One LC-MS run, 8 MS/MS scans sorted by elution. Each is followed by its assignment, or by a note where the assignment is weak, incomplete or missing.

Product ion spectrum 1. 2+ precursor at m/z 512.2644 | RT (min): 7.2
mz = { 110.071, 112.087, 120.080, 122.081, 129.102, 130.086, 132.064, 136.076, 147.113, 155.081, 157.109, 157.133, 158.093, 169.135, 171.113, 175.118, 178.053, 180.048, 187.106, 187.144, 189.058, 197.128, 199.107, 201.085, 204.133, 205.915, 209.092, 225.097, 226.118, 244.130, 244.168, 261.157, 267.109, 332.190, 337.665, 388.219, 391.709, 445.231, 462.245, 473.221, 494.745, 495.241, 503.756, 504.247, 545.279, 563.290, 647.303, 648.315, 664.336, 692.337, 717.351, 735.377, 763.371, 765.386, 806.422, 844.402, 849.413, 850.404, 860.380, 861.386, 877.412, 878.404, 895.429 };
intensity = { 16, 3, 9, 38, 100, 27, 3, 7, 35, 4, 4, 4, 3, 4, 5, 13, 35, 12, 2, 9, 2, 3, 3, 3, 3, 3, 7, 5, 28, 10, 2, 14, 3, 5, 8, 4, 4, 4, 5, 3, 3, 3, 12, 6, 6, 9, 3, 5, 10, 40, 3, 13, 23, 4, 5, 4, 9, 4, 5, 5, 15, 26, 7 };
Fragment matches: 147.113 -> y1 +K, 261.157 -> y2 +N, 332.190 -> y3 +A, 462.245 -> b4, 563.290 -> b5 +T, 692.337 -> b6 +E, 763.371 -> b7 +A, 877.412 -> b8 +N, 129.102 -> y1-H2O, 130.086 -> y1-NH3, 244.130 -> y2-NH3, 849.413 -> y8-H2O, 850.404 -> y8-NH3, 545.279 -> b5-H2O, 337.665 -> b6-H2O++, 860.380 -> b8-NH3, 664.336 -> a6, 735.377 -> a7, 503.756 -> prec-NH3++, 112.087 -> immonium R-NH3, 120.080 -> immonium F, 861.386 -> b8-NH3 isotope
Call: RTFGTEANK
Confidence: probable
Other contenders: none
Mods: none
Explained intensity: 55%
Backbone bonds with an ion: 5 of 8
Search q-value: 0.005

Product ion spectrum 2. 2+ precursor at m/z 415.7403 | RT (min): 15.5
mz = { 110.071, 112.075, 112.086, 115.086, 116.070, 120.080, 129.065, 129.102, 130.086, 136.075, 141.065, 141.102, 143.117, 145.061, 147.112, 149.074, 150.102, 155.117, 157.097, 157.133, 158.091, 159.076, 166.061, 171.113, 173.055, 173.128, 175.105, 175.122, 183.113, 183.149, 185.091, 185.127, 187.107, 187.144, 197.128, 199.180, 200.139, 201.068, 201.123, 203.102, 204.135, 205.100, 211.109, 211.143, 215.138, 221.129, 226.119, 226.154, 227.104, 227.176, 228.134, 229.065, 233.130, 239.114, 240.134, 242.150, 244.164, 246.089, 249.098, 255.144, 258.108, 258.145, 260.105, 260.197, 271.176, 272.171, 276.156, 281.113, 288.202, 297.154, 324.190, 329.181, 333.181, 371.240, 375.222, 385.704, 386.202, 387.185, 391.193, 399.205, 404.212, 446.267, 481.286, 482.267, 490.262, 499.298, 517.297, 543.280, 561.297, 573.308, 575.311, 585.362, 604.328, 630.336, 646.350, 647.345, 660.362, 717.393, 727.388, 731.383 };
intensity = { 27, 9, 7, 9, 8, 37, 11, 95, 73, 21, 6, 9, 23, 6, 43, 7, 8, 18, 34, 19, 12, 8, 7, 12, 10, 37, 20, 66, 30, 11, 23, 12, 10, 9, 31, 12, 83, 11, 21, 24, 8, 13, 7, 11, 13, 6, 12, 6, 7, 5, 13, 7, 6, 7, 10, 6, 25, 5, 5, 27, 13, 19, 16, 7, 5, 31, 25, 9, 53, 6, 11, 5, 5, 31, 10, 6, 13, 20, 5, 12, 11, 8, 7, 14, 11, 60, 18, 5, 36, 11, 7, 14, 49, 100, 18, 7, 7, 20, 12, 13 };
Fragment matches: -
Call: no reliable match

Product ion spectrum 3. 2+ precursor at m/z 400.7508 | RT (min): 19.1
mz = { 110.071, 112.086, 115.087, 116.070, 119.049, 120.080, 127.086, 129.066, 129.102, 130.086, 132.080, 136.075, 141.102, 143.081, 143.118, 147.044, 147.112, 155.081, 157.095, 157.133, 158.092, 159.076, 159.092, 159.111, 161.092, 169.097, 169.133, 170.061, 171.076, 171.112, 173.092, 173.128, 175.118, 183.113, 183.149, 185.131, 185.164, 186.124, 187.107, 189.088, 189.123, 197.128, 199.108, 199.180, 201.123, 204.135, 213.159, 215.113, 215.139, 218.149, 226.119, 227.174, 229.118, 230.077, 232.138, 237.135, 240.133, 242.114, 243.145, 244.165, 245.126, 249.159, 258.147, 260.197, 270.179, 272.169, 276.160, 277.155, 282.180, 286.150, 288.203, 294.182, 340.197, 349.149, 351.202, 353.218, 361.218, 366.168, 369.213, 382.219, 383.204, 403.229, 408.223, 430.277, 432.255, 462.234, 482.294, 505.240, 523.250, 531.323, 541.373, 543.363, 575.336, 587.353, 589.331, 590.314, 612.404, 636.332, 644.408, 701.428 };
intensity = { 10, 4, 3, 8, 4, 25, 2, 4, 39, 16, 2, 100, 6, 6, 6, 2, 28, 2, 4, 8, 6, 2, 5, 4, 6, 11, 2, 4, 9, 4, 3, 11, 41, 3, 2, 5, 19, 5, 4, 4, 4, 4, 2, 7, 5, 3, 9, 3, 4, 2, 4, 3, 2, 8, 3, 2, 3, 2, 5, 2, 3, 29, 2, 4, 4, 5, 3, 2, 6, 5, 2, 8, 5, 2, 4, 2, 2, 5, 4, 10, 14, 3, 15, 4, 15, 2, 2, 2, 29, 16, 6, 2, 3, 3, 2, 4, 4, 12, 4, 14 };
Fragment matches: 175.118 -> y1 +R, 361.218 -> y3 +VS, 432.255 -> y4 +A, 531.323 -> y5 +V, 644.408 -> y6 +I, 701.428 -> y7 +G, 157.095 -> b2 +VG, 270.179 -> b3 +I, 158.092 -> y1-NH3, 245.126 -> y2-NH3, 129.102 -> a2, 112.086 -> immonium R-NH3
Call: VGIVAVSR
Confidence: favoured
Other contenders: none

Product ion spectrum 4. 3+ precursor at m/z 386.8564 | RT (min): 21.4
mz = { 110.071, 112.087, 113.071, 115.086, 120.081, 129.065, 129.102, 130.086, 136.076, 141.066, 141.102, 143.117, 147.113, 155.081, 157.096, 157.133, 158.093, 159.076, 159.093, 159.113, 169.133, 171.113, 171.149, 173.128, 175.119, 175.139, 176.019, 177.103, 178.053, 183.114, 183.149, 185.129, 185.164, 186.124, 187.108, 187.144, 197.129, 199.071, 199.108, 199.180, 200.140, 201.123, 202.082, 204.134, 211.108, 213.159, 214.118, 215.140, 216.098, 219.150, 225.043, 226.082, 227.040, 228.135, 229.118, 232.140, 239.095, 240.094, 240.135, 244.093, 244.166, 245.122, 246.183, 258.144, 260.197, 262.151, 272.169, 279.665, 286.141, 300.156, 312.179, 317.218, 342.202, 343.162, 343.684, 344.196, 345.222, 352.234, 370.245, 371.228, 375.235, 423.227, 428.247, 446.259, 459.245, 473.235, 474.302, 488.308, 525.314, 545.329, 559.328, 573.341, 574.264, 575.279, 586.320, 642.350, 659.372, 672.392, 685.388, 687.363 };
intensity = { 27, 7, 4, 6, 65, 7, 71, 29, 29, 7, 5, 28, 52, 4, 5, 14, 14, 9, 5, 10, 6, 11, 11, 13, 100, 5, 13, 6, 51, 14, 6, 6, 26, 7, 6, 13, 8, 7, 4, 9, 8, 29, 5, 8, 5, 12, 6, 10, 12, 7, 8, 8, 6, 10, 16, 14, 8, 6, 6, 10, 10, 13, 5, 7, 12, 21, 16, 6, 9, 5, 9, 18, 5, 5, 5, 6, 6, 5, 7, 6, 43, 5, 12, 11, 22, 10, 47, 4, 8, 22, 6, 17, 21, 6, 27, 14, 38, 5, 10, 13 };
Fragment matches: 175.119 -> y1 +R, 312.179 -> y2 +H, 459.245 -> y3 +F, 574.264 -> y4 +D, 687.363 -> y5 +L, 229.118 -> b2 +VE, 343.162 -> b3 +N, 158.093 -> y1-NH3, 211.108 -> b2-H2O, 201.123 -> a2, 110.071 -> immonium H, 112.087 -> immonium R-NH3, 120.081 -> immonium F
Call: VENELDFHR
Confidence: probable
Other contenders: none
Mods: none
Explained intensity: 23%
Backbone bonds with an ion: 7 of 8
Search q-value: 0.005

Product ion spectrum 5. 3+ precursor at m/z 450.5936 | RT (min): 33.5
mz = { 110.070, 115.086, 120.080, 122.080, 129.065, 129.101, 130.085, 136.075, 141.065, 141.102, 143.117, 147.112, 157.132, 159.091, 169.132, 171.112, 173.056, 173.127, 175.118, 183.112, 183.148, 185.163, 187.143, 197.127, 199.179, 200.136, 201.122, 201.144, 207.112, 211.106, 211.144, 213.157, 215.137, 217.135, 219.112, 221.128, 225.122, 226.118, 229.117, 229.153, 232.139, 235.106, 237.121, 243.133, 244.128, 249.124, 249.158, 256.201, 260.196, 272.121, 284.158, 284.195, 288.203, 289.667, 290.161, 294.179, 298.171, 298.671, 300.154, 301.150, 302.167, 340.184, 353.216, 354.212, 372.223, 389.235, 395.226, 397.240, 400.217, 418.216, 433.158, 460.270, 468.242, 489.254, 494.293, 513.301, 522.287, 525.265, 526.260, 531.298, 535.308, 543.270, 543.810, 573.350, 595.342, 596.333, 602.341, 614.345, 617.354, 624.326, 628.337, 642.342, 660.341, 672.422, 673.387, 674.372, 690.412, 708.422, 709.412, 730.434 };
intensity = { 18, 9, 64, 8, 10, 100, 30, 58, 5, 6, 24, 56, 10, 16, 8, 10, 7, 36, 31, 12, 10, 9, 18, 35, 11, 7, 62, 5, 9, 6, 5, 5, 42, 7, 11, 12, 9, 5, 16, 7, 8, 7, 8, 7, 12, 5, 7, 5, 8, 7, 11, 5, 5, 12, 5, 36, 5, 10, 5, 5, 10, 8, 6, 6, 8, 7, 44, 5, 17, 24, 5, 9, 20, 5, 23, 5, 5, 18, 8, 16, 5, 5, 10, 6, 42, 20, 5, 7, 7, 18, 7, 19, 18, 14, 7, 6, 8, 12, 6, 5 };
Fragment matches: 147.112 -> y1 +K, 294.179 -> y2 +F, 494.293 -> y4 +SL, 595.342 -> y5 +T, 298.171 -> y5++, 708.422 -> y6 +L, 284.195 -> b3 +ILG, 543.270 -> b6 +SDG, 642.342 -> b7 +V, 129.101 -> y1-H2O, 130.085 -> y1-NH3, 690.412 -> y6-H2O, 353.216 -> b4-H2O, 468.242 -> b5-H2O, 525.265 -> b6-H2O, 624.326 -> b7-H2O, 199.179 -> a2, 256.201 -> a3, 614.345 -> a7, 272.121 -> int. DGV, 284.158 -> int. LTS-H2O, 302.167 -> int. LTS, 120.080 -> immonium F
Call: ILGSDGVLTSLFK
Confidence: probable
Other contenders: none
Mods: none
Explained intensity: 36%
Backbone bonds with an ion: 7 of 12
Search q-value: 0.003

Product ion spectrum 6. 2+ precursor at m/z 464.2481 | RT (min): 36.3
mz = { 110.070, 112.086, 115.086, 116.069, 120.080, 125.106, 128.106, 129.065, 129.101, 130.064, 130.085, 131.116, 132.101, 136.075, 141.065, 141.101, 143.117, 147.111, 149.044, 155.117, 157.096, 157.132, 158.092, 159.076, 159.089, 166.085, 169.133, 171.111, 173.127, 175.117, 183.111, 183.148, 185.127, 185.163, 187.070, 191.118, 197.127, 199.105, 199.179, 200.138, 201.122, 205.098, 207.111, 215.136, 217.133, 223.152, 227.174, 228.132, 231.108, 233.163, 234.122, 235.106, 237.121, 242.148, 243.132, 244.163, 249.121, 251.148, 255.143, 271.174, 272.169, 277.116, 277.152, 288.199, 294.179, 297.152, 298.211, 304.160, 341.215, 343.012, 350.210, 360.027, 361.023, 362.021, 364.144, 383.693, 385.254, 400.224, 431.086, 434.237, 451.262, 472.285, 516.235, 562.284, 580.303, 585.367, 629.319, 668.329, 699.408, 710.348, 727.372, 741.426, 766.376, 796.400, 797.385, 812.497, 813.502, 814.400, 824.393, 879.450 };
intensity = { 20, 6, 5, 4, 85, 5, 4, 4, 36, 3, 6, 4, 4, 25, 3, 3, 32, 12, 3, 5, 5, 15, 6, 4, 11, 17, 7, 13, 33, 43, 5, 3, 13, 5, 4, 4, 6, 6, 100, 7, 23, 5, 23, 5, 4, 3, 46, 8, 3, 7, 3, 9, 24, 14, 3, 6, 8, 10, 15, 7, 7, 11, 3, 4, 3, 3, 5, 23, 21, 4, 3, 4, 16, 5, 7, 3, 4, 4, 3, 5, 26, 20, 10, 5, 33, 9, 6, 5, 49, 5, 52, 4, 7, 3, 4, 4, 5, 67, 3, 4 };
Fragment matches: 175.117 -> y1 +R, 288.199 -> y2 +L, 451.262 -> y3 +Y, 580.303 -> y4 +E, 727.372 -> y5 +F, 814.400 -> y6 +S, 201.122 -> b2 +LS, 158.092 -> y1-NH3, 271.174 -> y2-NH3, 434.237 -> y3-NH3, 710.348 -> y5-NH3, 796.400 -> y6-H2O, 797.385 -> y6-NH3, 183.111 -> b2-H2O, 173.127 -> a2, 364.144 -> int. SFE, 112.086 -> immonium R-NH3, 120.080 -> immonium F, 136.075 -> immonium Y
Call: LSFEYLR
Confidence: secure
Other contenders: none
Mods: none
Explained intensity: 35%
Backbone bonds with an ion: 6 of 6
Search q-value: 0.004

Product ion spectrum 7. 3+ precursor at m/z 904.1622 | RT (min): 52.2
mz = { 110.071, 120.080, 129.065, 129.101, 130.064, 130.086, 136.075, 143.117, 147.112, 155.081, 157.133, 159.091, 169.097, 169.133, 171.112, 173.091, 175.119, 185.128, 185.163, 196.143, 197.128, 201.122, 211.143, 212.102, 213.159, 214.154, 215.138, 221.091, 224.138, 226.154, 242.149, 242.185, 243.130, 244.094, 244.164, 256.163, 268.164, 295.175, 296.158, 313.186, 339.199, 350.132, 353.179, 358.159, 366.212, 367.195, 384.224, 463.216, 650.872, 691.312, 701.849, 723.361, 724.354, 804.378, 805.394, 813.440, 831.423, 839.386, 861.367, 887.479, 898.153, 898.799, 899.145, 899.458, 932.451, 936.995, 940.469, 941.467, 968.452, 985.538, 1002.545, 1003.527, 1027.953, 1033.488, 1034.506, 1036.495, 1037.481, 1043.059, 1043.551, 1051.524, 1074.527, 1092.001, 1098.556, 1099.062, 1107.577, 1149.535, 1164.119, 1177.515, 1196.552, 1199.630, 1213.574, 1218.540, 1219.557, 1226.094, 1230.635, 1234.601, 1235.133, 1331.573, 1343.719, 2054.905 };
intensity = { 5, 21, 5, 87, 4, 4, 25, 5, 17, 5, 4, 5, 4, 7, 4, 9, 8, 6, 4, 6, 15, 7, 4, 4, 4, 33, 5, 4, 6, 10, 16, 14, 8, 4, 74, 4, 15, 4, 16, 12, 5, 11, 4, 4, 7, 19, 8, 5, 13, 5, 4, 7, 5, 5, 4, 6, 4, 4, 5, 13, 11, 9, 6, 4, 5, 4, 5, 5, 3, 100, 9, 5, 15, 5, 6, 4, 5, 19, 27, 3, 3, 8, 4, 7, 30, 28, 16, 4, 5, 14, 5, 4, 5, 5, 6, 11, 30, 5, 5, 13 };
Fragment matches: 175.119 -> y1 +R, 650.872 -> y12++, 887.479 -> y17++, 985.538 -> y19++ +PV, 1043.059 -> y20++ +D, 1107.577 -> y21++ +E, 1164.119 -> y22++ +L, 1199.630 -> y23++ +A, 242.149 -> b2 +QI, 313.186 -> b3 +A, 384.224 -> b4 +A, 1098.556 -> y21-H2O++, 1099.062 -> y21-NH3++, 224.138 -> b2-H2O, 295.175 -> b3-H2O, 296.158 -> b3-NH3, 366.212 -> b4-H2O, 367.195 -> b4-NH3, 723.361 -> b7-H2O, 724.354 -> b7-NH3, 214.154 -> a2, 898.153 -> prec-H2O+++, 256.163 -> int. IAA, 358.159 -> int. LED, 120.080 -> immonium F
Call: QIAALEDPVGTVTDLAFRPSGIQVGR
Confidence: probable
Other contenders: none
Mods: none
Explained intensity: 36%
Backbone bonds with an ion: 9 of 25
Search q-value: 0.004

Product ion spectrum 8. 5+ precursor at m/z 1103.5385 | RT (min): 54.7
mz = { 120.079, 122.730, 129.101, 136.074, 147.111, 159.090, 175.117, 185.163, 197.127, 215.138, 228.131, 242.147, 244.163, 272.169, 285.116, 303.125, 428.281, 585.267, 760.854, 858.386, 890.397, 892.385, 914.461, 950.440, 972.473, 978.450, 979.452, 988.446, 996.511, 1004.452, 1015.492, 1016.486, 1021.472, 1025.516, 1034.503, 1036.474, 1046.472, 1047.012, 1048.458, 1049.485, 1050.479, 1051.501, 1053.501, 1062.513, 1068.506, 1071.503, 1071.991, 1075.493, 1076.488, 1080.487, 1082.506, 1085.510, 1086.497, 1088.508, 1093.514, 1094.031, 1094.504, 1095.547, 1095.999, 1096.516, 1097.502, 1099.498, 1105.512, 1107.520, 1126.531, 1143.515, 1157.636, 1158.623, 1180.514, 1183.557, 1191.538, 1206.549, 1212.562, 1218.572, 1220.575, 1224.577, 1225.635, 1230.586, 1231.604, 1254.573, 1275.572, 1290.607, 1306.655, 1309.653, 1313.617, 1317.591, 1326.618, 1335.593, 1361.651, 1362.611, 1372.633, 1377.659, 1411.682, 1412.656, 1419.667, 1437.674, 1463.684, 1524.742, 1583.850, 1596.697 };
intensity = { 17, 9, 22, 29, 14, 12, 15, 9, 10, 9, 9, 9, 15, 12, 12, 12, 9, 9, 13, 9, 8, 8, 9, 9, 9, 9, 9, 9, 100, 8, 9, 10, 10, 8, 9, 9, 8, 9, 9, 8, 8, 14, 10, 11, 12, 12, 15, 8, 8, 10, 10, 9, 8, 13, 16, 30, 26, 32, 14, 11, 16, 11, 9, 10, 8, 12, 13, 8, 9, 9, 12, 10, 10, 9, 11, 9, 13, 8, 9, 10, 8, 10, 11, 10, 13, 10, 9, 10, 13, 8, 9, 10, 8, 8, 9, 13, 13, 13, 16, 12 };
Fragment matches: -
Call: no confident match

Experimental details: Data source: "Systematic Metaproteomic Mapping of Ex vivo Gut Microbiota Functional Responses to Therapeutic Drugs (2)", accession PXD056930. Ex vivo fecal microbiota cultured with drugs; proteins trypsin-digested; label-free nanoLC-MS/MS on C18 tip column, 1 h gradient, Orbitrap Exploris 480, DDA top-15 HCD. Conditions of this sample: organism: human gut metagenome; material: feces (ex vivo cultured gut microbiota). The enzyme used for digestion was trypsin. Instrument: Orbitrap Exploris 480, HCD.